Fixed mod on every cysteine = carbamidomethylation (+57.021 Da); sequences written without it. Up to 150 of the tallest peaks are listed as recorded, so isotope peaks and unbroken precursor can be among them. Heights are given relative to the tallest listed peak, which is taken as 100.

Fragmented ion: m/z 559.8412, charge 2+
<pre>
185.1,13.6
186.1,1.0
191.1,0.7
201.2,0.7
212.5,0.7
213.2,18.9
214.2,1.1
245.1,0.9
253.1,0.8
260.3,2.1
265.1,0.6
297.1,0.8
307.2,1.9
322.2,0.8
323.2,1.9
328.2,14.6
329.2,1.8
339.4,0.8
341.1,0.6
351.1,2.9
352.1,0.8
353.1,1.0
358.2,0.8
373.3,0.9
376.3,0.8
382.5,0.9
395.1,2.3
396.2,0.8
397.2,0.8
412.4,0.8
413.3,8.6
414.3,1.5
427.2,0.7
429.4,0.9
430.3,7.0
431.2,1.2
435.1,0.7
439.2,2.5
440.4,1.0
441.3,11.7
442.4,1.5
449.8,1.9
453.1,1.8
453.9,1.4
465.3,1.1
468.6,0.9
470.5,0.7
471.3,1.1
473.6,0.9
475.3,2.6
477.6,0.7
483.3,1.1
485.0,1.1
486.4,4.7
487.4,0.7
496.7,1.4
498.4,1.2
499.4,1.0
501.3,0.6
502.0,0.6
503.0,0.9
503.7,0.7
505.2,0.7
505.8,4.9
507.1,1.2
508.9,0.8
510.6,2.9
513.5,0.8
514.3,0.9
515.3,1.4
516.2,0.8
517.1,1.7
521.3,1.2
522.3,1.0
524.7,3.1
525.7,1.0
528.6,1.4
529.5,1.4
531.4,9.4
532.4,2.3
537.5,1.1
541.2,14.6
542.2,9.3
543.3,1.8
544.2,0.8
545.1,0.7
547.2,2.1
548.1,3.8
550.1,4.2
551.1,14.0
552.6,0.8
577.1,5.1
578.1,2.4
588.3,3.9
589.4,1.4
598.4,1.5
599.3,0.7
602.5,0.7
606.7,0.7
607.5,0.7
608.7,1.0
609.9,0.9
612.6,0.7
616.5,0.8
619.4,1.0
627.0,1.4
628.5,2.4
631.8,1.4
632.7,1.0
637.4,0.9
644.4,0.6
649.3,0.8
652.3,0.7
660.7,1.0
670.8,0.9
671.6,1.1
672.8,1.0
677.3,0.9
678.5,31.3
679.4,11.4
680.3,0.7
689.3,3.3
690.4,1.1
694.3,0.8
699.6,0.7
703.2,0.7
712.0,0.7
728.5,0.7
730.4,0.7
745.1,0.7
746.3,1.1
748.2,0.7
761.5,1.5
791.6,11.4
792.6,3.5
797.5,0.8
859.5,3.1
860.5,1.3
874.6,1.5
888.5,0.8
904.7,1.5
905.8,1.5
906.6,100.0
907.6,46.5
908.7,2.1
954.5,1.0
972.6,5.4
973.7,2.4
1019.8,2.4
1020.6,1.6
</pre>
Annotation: 260.3 (y2 +IK) | 430.3 (y4 +GL) | 531.4 (y5 +T) | 678.5 (y6 +F) | 791.6 (y7 +I) | 906.6 (y8 +D) | 510.6 (y9^2+ +I) | 213.2 (b2 +VI) | 328.2 (b3 +D) | 441.3 (b4 +I) | 588.3 (b5 +F) | 689.3 (b6 +T) | 859.5 (b8 +GL) | 972.6 (b9 +I) | 185.1 (a2) | 413.3 (a4 or y4-NH3) | 551.1 (precursor-H2O^2+) | 431.2 (y4 M+1) | 442.4 (b4 M+1) | 532.4 (y5 M+1) | 589.4 (b5 M+1) | 679.4 (y6 M+1) | 690.4 (b6 M+1) | 792.6 (y7 M+1) | 860.5 (b8 M+1) | 907.6 (y8 M+1) | 973.7 (b9 M+1)
Leading candidate: VIDIFTGLIK
Certainty: 0.99
Mods: none | Monoisotopic mass: 1117.6747 Da | Matched intensity: 65% | Species: Chlamydomonas reinhardtii | Precursor neutral mass: 1117.668 Da | Stretches of unproven order: G7-L8

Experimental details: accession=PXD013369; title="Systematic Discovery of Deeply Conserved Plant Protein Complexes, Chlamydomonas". Taxonomy: Chlamydomonas reinhardtii. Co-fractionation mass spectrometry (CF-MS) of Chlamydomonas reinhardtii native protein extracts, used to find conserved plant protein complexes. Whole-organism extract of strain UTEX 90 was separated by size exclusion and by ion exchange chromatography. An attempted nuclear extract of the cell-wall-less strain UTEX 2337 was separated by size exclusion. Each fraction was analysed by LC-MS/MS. Conditions of this sample: run type: fraction series; strain: UTEX 2337 (cell wall-less); material: whole cells; extract: nuclear extract (CelLytic PN kit); method: size exclusion fractionation (BioSep-SEC-s4000), Orbitrap Fusion; fraction: 34. The proteins had been digested by trypsin. Fragment masses are of low resolution, good to about 0.5 m/z.